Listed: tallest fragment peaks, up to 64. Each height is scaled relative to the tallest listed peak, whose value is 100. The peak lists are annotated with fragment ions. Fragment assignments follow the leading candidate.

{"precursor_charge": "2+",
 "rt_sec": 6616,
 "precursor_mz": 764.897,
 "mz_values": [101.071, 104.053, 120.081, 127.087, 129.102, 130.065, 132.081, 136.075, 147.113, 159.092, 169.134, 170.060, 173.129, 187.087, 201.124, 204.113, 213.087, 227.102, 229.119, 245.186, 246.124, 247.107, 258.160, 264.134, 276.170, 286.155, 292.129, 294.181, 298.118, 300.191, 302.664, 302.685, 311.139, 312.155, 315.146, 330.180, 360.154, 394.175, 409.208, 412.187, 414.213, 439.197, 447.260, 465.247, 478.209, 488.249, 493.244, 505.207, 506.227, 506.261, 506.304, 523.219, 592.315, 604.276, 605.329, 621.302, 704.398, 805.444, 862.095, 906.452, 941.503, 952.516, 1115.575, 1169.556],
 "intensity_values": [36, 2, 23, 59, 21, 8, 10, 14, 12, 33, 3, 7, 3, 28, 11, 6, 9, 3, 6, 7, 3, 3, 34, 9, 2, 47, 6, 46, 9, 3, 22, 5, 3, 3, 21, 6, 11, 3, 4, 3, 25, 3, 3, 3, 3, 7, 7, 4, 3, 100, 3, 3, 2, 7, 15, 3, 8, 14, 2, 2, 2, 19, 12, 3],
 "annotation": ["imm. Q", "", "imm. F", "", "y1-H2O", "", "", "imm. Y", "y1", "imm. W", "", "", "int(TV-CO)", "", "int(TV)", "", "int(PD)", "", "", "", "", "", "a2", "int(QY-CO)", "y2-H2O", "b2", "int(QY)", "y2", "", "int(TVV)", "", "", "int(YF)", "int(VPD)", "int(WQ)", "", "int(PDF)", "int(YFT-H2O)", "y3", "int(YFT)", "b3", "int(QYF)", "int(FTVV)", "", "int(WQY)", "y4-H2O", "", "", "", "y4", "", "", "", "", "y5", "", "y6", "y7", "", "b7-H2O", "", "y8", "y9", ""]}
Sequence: VWQYFTVVPDFK
Chance of being right: 0.99
Modified residues: none | Calculated monoisotopic mass: 1527.7762 Da | Bonds covered: 10 of 11 | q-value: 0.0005 | Precursor neutral mass: 1527.779 Da | Residues the ladder does not order: V1-W2

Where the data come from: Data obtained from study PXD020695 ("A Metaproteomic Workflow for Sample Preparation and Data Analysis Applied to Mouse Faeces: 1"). Sample details: organism: mouse gut metagenome; material: faeces. The digesting enzyme was trypsin. Spectra were recorded on Q Exactive HF using HCD fragmentation.